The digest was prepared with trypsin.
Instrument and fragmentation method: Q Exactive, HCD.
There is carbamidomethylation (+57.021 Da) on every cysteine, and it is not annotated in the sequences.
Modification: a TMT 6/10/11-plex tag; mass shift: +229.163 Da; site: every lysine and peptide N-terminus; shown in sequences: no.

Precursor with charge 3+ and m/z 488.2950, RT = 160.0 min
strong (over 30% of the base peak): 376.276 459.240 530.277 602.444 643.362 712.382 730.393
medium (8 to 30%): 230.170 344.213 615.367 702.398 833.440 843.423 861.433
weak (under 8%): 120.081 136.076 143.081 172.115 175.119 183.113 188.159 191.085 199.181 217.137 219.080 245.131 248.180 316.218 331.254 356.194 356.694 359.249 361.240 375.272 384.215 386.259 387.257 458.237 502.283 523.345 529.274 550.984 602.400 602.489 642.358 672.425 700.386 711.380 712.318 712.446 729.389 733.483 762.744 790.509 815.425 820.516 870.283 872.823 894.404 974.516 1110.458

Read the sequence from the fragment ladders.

A neutral mass of 1461.863 Da follows from the precursor at m/z 488.2950 with charge 3+.

The y ladder begins at 19.018 (water plus a proton) and is read from the C-terminus:
y1 376.276: +357.258 = K(+229.16)
y3 602.444: +226.168 = a mass that would fit L/I + L/I
y4 733.483: +131.039 = M
y5 820.516: +87.033 = S
Taking the last y ion from MH+ leaves 642.35 = a gap of unknown composition

b-ion ladder, read starting at the N-terminus, from a single proton (1.007):
b1 344.213: +343.206 = N with the terminal +229.16
b2 459.240: +115.027 = D
b3 530.277: +71.037 = A
b4 643.362: +113.085 = L/I
b5 730.393: +87.031 = S
b6 861.433: +131.040 = M
b7 974.516: +113.083 = L/I
Spacing between the final b ion and MH+ minus water: 470.34 = a gap that fits K(+229.16) + L/I (order open)

From b 974.516, y 376.276 and the neutral mass: 113.09 = L/I

Record: peptide NDALSMIIK, matched; mass 1461.863 Da, calculated. The steps do not tell L from I, so the letters chosen there are not shown by the ladders.

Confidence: confident, 99%
Peak assignments: 376.276: y1 | 459.240: b2 | 712.382: b5-18 | 530.277: b3 | 730.393: b5 | 643.362: b4 | 602.444: y3 | 230.170: cleaved tag | 861.433: b6 | 843.423: b6-18 | 702.398: a5 | 833.440: a6 | 615.367: a4 | 344.213: b1 | 217.137: internal-MI-28 | 191.085: internal-SM-28 | 502.283: a3 | 219.080: internal-SM | 820.516: y5 | 974.516: b7 | 733.483: y4 | 245.131: internal-MI | 359.249: y1-17 | 316.218: a1